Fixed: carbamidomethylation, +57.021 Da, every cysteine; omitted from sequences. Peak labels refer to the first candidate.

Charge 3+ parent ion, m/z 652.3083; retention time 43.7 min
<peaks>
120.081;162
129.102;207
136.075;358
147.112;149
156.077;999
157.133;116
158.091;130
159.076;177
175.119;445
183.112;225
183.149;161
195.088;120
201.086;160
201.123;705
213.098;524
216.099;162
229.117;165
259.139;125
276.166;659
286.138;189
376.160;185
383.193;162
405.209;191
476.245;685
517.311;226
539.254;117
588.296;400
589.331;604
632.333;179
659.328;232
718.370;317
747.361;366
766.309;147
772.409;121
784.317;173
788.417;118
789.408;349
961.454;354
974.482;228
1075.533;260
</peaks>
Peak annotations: {"158.091": "y1-NH3", "175.119": "y1", "259.139": "y2-NH3", "276.166": "y2", "286.138": "internal LGD", "383.193": "internal PLGD", "405.209": "y3", "476.245": "y4", "589.331": "y5", "718.370": "y6", "766.309": "b9-H2O", "784.317": "b9", "789.408": "y7", "961.454": "y9"}
Sequence: AGTADSHGSPLGDAEIAETR (90%)
Elemental formula: C79H127N25O33
Explained intensity: 40%
Cleavages seen: 9 of 19
Protein match: Transketolase (tktA, B4EUH6)
Location: 255-274

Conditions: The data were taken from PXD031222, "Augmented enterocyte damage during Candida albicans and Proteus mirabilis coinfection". The study's record names Candida albicans and Proteus mirabilis HI4320. Proteins were cut into peptides with trypsin. Acquisition instrument: Q Exactive HF.